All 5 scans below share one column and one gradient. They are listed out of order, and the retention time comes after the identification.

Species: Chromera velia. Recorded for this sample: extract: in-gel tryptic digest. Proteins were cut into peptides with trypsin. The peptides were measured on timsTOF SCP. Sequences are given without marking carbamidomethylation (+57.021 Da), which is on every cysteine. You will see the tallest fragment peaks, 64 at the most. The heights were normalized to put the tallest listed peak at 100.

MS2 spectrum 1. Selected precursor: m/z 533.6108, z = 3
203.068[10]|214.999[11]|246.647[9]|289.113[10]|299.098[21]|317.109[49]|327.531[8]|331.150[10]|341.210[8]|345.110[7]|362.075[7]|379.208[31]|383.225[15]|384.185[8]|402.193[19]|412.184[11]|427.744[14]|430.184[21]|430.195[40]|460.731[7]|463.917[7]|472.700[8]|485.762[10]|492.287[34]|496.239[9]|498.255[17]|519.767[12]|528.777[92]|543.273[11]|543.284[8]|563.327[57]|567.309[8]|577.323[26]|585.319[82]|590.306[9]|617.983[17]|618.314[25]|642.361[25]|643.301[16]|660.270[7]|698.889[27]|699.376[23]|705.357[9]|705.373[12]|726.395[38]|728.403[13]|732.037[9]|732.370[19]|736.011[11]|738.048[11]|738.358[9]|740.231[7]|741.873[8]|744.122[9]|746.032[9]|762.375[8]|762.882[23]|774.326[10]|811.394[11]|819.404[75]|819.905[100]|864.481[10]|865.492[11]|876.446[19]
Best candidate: DSNLISDKYALGFR
Probability: 99%
Peaks accounted for: 379.208 [y3+ +GFR] | 492.287 [y4+ +L] | 246.647 [y4++] | 563.327 [y5+ +A] | 726.395 [y6+ +Y] | 427.744 [y7++ +K] | 528.777 [y9++ +SD] | 585.319 [y10++ +I] | 698.889 [y12++ +NL] | 203.068 [b2+ +DS] | 317.109 [b3+ +N] | 430.195 [b4+ +L] | 543.273 [b5+ +I] | 519.767 [y9-H2O++] | 299.098 [b3-H2O+] | 412.184 [b4-H2O+] | 289.113 [a3+]
Retention time: 25.5 min

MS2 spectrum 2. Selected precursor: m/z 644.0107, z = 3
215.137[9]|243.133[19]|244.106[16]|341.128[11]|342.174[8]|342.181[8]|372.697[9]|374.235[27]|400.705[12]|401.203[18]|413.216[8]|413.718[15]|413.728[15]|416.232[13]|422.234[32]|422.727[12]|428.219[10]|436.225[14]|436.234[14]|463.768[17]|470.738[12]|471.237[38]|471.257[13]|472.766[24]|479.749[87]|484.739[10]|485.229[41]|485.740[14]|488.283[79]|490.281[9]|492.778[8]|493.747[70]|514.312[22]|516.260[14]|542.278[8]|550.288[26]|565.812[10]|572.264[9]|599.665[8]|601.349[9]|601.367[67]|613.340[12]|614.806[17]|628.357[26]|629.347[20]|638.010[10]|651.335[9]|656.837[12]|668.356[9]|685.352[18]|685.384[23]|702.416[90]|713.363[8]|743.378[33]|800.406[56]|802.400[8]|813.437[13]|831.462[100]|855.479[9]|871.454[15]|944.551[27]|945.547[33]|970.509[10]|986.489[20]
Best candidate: DPRFLNGWLETINNLK
Probability: 99%
Peaks accounted for: 374.235 [y3+ +NLK] | 488.283 [y4+ +N] | 601.367 [y5+ +I] | 702.416 [y6+ +T] | 831.462 [y7+ +E] | 416.232 [y7++] | 944.551 [y8+ +L] | 472.766 [y8++] | 565.812 [y9++ +W] | 651.335 [y11++ +NG] | 516.260 [b4+] | 629.347 [b5+ +L] | 743.378 [b6+ +N] | 800.406 [b7+ +G] | 400.705 [b7++] | 986.489 [b8+ +W] | 493.747 [b8++] | 550.288 [b9++ +L] | 614.806 [b10++ +E] | 471.257 [y4-NH3+] | 685.384 [y6-NH3+] | 813.437 [y7-H2O+] | 463.768 [y8-H2O++] | 484.739 [b8-H2O++] | 485.229 [b8-NH3++] | 713.363 [b12-NH3++] | 601.349 [a5+] | 638.010 [parent-H2O+++] | 215.137 [TI internal] | 243.133 [LE internal] | 244.106 [GW internal] | 471.237 [LNGW internal] | 514.312 [PRFL internal] | 628.357 [PRFLN internal]
Retention time: 37.4 min

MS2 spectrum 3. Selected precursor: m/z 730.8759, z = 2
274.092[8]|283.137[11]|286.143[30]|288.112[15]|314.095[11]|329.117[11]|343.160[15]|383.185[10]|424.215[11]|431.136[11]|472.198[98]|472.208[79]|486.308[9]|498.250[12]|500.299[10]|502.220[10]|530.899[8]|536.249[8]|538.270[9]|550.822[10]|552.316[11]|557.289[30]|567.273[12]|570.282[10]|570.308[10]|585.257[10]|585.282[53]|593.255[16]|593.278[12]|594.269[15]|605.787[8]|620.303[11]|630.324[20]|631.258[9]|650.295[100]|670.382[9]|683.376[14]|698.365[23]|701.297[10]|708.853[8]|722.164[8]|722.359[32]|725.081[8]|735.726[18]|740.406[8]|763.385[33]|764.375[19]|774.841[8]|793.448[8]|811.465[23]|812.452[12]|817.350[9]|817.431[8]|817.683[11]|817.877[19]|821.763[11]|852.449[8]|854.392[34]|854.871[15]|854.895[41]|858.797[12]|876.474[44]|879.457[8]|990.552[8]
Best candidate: SPTGEIILGGETMR
Probability: 99%
Peaks accounted for: 536.249 [y4+] | 593.278 [y5+ +G] | 650.295 [y6+ +G] | 763.385 [y7+ +L] | 876.474 [y8+ +I] | 286.143 [b3+ +SPT] | 343.160 [b4+ +G] | 472.208 [b5+ +E] | 585.282 [b6+ +I] | 698.365 [b7+ +I] | 811.465 [b8+ +L] | 630.324 [y12-NH3++] | 567.273 [b6-H2O+] | 793.448 [b8-H2O+] | 670.382 [a7+] | 722.359 [parent-NH3++]
Retention time: 22.4 min

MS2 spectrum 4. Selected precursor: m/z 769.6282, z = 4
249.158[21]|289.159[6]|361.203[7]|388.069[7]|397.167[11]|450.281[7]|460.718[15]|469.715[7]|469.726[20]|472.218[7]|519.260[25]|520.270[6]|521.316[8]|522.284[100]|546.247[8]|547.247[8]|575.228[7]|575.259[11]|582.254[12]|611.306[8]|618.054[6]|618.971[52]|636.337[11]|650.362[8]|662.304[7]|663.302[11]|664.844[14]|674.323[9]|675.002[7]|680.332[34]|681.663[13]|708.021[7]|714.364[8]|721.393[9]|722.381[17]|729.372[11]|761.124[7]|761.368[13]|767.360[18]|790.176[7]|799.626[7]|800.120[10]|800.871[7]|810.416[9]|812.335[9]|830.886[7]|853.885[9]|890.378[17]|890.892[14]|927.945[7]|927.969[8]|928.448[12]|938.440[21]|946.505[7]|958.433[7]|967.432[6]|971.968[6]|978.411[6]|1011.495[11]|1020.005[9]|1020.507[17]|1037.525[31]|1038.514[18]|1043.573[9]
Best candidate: LYSKTESEVPSPDGQEGEVPPQAEAKFR
Probability: 99%
Peaks accounted for: 450.281 [y3+ +KFR] | 521.316 [y4+ +A] | 650.362 [y5+ +E] | 721.393 [y6+ +A] | 361.203 [y6++] | 946.505 [y8+ +PQ] | 1043.573 [y9+ +P] | 522.284 [y9++] | 636.337 [y11++ +EV] | 664.844 [y12++ +G] | 729.372 [y13++ +E] | 927.945 [y17++] | 618.971 [y17+++] | 1020.005 [y19++ +PS] | 680.332 [y19+++] | 722.381 [b6+] | 938.440 [b8+ +SE] | 469.726 [b8++] | 1037.525 [b9+ +V] | 519.260 [b9++] | 611.306 [b11++ +PS] | 967.432 [b18++] | 1011.495 [y19-NH3++] | 460.718 [b8-H2O++] | 1020.507 [b9-NH3+] | 800.871 [b15-H2O++] | 958.433 [b18-H2O++] | 249.158 [a2+] | 582.254 [PSPDGQ internal] | 928.448 [y17++ isotope]
Retention time: 15.7 min

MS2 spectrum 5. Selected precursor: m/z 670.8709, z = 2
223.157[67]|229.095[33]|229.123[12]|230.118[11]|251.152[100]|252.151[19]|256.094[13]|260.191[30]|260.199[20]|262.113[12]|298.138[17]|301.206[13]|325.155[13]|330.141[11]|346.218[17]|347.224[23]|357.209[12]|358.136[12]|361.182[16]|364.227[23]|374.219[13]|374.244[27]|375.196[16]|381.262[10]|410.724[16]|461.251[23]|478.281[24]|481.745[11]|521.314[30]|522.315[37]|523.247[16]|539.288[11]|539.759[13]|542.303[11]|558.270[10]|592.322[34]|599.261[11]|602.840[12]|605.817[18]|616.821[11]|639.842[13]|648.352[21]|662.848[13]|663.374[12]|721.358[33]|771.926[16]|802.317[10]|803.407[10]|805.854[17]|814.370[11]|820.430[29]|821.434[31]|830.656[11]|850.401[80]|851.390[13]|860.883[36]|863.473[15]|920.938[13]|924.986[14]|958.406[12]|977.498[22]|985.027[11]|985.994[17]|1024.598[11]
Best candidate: HLINNEVFNLK
Probability: 99%
Peaks accounted for: 260.199 [y2+ +LK] | 374.244 [y3+ +N] | 521.314 [y4+ +F] | 863.473 [y7+ +NEV] | 977.498 [y8+ +N] | 251.152 [b2+ +HL] | 364.227 [b3+ +I] | 478.281 [b4+ +N] | 592.322 [b5+ +N] | 721.358 [b6+ +E] | 361.182 [b6++] | 820.430 [b7+ +V] | 410.724 [b7++] | 357.209 [y3-NH3+] | 346.218 [b3-H2O+] | 461.251 [b4-NH3+] | 803.407 [b7-NH3+] | 223.157 [a2+] | 358.136 [NNE internal]
Retention time: 20.4 min